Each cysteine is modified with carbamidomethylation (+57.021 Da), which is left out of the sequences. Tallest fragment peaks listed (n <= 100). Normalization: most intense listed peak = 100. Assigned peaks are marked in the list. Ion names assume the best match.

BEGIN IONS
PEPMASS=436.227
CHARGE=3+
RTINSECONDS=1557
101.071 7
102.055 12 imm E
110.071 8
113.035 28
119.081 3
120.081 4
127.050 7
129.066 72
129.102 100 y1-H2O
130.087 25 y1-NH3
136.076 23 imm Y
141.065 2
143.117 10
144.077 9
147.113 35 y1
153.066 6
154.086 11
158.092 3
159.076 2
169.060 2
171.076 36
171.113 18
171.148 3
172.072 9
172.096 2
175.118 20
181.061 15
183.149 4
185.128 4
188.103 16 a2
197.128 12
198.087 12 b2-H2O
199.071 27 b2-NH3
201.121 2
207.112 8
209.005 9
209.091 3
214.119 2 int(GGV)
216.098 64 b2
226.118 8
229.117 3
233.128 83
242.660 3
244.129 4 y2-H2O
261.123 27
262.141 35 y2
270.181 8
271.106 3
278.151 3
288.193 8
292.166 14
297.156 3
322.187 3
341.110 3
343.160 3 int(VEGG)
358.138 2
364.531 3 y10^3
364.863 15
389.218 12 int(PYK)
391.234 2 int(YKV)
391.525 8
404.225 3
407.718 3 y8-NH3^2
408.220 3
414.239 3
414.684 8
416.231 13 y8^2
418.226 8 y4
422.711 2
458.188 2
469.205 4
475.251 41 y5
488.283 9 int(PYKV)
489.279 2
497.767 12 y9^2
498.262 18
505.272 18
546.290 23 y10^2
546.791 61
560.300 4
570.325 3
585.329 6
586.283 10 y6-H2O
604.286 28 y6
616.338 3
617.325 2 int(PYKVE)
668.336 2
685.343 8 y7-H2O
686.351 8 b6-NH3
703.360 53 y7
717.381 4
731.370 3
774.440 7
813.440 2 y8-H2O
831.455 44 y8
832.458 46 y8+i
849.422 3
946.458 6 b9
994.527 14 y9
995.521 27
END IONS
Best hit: TNPYKVEGGVDK (0.99)
Molecular formula: C57H91N15O20 | Monoisotopic mass: 1305.6565 Da | Cleavages seen: 10 of 11 | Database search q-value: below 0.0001 | Protein: Pyrophosphate--fructose 6-phosphate 1-phosphotransferase (pfp, Q9AGC0) | Location: 73-84 | Observed mass: 1305.659 Da | Order taken from the database: T1-N2

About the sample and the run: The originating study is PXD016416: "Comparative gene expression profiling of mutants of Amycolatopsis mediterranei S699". The sample is from Amycolatopsis mediterranei S699. Experimental condition: material: cells. Protein digestion was performed with trypsin. Data were collected on Q Exactive.